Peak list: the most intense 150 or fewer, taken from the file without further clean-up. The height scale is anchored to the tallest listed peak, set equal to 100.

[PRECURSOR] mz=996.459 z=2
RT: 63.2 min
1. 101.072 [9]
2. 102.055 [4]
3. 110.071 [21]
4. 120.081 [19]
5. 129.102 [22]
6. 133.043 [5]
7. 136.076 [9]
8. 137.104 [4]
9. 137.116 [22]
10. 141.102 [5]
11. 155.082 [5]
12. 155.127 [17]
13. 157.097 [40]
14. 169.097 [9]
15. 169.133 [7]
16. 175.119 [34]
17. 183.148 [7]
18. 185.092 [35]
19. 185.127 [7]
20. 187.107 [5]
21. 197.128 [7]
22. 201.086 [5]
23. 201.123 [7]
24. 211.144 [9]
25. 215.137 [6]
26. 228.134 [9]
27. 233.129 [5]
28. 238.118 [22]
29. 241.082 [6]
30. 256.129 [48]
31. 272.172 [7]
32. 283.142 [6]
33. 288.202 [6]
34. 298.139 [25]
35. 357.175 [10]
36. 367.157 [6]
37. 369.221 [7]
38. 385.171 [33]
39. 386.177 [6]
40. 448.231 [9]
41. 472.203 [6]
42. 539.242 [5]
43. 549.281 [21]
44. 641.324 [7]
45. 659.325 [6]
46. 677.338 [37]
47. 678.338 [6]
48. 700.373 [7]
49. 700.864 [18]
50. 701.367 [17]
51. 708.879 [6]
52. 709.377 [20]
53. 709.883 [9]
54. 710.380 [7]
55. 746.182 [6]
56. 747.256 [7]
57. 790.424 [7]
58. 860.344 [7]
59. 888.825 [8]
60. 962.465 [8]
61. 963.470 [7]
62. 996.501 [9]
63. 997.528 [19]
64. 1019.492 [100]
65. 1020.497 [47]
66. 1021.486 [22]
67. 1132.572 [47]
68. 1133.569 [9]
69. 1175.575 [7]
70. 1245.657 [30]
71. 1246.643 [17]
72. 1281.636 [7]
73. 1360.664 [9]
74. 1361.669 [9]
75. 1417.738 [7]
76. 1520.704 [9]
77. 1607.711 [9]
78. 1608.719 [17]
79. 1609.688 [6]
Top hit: SPAESC[Carbamidomethyl]DLLGD[Carbamidomethyl]IQTC[Carbamidomethyl]IR, probability 90%
Modified residues: carbamidomethylation on C6, carbamidomethylation on D11 and carbamidomethylation on C15; Monoisotopic mass: 1990.9088 Da; Matched intensity: 60%; From protein: Myb-binding protein 1A (MYBBP1A, Q9BQG0); Protein positions: 609-625; Measured neutral mass: 1990.903 Da; Residues whose order the peaks leave open: S1-P2, C6-D7
Fragment annotation:
imm Q: 101.07
imm E: 102.06
imm C(cam): 133.04
int PA-CO: 141.10
a2: 157.10
int PA: 169.10
y1: 175.12
b2: 185.09
int AE: 201.09
a3: 228.13
b3-H2O: 238.12
b3: 256.13
y2: 288.20
int PAE: 298.14
a4: 357.18
b4-H2O: 367.16
b4: 385.17
b4 isotope: 386.18
y3: 448.23
b5: 472.20
y4: 549.28
y5-H2O: 659.33
y5: 677.34
y5 isotope: 678.34
b7: 747.26
y6: 790.42
b8: 860.34
y7: 962.47
y7 isotope: 963.47
y8: 1019.49
y8 isotope: 1020.50
y9: 1132.57
y9 isotope: 1133.57
y10: 1245.66
y12: 1520.70

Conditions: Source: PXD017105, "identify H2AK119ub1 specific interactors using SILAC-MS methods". This sample is of Homo sapiens origin. The sample: strain: HEK293T; material: nuclear extract pull-down; extract: mononucleosome pull-down, in-gel digest; bait: H2AK119ub1 mononucleosome and unmodified H2A mononucleosome mixed. Digestion was done with trypsin. Instrument: Q Exactive (fragmentation by HCD).